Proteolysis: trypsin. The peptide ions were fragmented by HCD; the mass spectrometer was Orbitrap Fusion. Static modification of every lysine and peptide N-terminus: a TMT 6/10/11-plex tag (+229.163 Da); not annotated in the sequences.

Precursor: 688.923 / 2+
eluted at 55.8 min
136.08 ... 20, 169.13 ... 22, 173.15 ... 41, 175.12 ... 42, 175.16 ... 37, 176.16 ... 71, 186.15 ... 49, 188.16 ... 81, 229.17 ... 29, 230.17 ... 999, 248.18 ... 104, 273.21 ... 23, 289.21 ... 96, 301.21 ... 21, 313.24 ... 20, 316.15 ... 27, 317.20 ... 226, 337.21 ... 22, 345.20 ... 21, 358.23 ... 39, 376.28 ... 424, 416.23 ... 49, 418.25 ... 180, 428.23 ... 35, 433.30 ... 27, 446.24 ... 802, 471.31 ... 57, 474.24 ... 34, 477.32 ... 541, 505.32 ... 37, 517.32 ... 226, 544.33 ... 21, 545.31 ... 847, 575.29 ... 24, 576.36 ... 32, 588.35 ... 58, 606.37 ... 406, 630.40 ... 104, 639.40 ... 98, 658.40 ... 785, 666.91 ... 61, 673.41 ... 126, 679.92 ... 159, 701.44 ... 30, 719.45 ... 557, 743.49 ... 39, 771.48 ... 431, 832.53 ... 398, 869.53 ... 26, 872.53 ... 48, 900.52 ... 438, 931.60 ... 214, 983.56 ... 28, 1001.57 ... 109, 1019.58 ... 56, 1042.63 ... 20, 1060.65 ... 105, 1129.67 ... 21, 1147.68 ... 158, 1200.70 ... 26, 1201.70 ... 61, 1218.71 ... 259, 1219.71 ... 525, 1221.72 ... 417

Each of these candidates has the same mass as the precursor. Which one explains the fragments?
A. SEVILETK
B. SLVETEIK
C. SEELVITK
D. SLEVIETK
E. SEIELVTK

(A)
b and y ions that find a matching peak: 14 for A, 6 for B, 9 for C, 10 for D and 8 for E.

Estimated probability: 0.99
Peaks accounted for: 230.17 [tag ion], 545.31 [b3], 446.24 [b2], 658.40 [b4], 719.45 [y4], 477.32 [y2], 900.52 [b6], 771.48 [b5], 376.28 [y1], 606.37 [y3], 832.53 [y5], 317.20 [b1], 517.32 [a3], 931.60 [y6], 418.25 [a2], 679.92 [p-18^2], 1001.57 [b7], 1060.65 [y7], 630.40 [a4], 289.21 [a1], 588.35 [y3-18], 872.53 [a6], 743.49 [a5], 428.23 [b2-18], 701.44 [y4-18], 983.56 [b7-18], 1042.63 [y7-18]